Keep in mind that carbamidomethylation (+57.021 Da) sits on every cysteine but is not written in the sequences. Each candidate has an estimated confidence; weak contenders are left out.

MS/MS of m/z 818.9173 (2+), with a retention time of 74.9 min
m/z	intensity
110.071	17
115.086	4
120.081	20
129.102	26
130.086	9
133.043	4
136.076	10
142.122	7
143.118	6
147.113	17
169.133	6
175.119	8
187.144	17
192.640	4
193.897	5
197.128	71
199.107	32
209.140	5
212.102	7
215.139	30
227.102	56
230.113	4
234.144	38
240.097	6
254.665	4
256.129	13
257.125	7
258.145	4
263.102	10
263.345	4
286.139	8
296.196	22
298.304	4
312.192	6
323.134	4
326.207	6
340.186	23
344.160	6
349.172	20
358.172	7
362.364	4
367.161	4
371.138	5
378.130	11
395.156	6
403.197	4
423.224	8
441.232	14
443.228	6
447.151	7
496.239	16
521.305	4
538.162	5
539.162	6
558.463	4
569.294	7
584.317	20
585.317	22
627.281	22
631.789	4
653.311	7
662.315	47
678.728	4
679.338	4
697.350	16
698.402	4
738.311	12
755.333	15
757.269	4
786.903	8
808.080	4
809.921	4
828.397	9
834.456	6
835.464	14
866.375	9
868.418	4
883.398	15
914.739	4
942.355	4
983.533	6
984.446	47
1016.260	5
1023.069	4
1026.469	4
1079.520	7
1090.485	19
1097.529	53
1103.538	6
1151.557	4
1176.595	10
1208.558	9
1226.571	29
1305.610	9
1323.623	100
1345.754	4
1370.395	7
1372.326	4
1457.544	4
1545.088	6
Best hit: LTVPELTQQMFDSK
Reliability: firm, 99%
Bonds covered: 12 of 13
Neutral mass: 1635.820 Da
Stretches of unproven order: L1-T2
Explained peaks: {"120.081": "immonium F", "129.102": "y1-H2O", "130.086": "y1-NH3", "147.113": "y1", "187.144": "a2", "197.128": "b2-H2O", "199.107": "internal PE-CO", "212.102": "internal TQ-H2O", "215.139": "b2", "227.102": "internal PE", "230.113": "internal TQ", "234.144": "y2", "257.125": "internal QQ", "263.102": "internal FD", "296.196": "b3-H2O", "340.186": "internal PEL", "349.172": "y3", "358.172": "internal TQQ", "441.232": "internal PELT", "496.239": "y4", "569.294": "internal PELTQ", "627.281": "y5", "653.311": "y11-H2O²⁺", "662.315": "y11²⁺", "697.350": "internal PELTQQ", "738.311": "y6-NH3", "755.333": "y6", "866.375": "y7-NH3", "883.398": "y7", "984.446": "y8", "1079.520": "y9-H2O", "1097.529": "y9", "1208.558": "y10-H2O", "1226.571": "y10", "1305.610": "y11-H2O", "1323.623": "y11"}

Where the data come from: Sample species: Homo sapiens. Recorded for this sample: clinical group: histologically normal; time: adult; material: frontal cortex; extract: basic reversed-phase peptide fractionation; method: basic reversed-phase fractionation, LTQ Orbitrap Elite; fraction: 05. The experiment used HCD for fragmentation.